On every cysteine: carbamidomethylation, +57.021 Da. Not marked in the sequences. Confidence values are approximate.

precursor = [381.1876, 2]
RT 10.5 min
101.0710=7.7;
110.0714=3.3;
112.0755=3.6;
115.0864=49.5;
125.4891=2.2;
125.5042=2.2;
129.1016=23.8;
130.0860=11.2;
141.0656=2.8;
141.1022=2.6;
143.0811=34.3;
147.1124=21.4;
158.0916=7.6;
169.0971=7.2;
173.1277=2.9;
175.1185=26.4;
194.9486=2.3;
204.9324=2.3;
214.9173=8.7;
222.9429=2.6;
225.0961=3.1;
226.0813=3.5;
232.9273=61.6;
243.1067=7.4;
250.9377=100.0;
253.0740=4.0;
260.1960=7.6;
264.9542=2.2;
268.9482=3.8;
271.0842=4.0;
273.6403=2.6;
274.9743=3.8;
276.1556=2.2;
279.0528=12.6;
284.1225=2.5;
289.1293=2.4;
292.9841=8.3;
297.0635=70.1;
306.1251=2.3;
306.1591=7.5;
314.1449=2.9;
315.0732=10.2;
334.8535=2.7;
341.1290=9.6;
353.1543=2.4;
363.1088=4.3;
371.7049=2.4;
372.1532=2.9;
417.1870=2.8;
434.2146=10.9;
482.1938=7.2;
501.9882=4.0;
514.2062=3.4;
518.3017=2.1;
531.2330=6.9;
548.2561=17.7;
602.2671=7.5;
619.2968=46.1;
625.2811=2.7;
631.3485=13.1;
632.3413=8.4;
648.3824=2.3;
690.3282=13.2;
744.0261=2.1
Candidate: AAANQMR
Confidence: almost certain
PTMs: none
Formula: C29H52N12O10S
Calculated mass: 760.3650 Da
Matched intensity: 34%
Bonds covered: 6 of 6
Stretches of unproven order: none
Interpreted peaks:
115.0864,a2
619.2968,y5
143.0811,b2
175.1185,y1
548.2561,y4
690.3282,y6
434.2146,y3
101.0710,Q immonium
158.0916,y1-NH3
306.1591,y2
602.2671,y5-NH3
531.2330,y4-NH3
314.1449,ANQ internal
417.1870,y3-NH3
289.1293,y2-NH3

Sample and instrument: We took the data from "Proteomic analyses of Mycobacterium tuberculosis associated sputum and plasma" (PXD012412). Organisms in this study: Mycobacterium tuberculosis and Homo sapiens. The proteins underwent trypsin digestion. Which instrument and fragmentation? Q Exactive and HCD.